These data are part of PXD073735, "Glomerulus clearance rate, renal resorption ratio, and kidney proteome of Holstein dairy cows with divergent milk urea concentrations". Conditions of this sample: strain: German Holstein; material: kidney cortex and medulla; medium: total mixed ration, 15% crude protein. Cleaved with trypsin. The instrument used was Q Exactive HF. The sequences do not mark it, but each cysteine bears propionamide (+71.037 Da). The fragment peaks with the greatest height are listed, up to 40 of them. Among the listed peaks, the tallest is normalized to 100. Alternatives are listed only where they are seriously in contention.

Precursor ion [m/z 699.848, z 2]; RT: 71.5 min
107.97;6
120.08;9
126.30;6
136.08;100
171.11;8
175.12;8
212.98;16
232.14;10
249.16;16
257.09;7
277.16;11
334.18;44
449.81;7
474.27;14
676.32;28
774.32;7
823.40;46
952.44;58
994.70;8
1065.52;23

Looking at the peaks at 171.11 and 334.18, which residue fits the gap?
Difference 163.07, in line with tyrosine (Y) (residue mass 163.06).

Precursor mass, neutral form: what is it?
A neutral mass of 1397.681 Da follows from (m/z − 1.00728) × 2.

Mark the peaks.
y(1) +R 175.12, y(2) +G 232.14, y(4) +LE 474.27, y(6) +SD 676.32, y(7) +F 823.40, y(8) +E 952.44, y(9) +I 1065.52, b(2) +LG 171.11, b(3) +Y 334.18, internal YI-CO 249.16, internal YI 277.16, imm F 120.08, imm Y 136.08

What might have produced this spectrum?
LGYIEFSDLEGR
Confidence: 99%

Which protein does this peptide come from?
Low-density lipoprotein receptor-related protein 2 (LRP2, F1N6H1), residues 3382 to 3393.

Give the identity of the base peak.
m/z 136.08 is labelled imm Y, which refers to the immonium ion of tyrosine.

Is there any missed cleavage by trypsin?
Zero.